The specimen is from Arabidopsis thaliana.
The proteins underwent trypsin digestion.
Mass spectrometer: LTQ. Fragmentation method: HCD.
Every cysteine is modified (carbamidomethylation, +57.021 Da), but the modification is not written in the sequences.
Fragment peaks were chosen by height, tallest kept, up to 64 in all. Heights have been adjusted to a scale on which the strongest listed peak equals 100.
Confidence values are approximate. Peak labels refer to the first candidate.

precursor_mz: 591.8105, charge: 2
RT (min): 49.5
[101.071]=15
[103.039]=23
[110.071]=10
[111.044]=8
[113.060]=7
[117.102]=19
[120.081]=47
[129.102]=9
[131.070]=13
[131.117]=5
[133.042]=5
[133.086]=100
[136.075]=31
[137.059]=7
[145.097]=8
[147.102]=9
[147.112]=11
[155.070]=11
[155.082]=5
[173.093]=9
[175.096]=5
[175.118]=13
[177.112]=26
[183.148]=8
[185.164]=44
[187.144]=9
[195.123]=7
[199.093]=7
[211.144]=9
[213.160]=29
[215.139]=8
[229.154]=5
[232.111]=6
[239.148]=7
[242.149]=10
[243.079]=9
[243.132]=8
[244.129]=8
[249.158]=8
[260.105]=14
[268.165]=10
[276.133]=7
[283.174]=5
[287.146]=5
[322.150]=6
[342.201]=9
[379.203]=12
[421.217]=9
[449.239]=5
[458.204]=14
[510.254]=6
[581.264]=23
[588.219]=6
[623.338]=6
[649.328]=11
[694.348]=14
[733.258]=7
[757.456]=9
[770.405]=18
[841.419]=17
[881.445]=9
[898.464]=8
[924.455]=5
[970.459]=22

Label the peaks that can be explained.
- 175.118: y1 +R
- 379.203: y3 +FG
- 581.264: y5 +SD
- 694.348: y6 +I
- 841.419: y7 +F
- 421.217: y7++
- 970.459: y8 +E
- 213.160: b2 +VL
- 342.201: b3 +E
- 185.164: a2
- 120.081: imm(F)

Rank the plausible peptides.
{"VLEFISDFGR": "very high"}

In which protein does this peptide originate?
Stromal processing peptidase, chloroplastic (SPP, Q9FIH8), residues 660 to 669 (not unique: other genes encoding it, 3).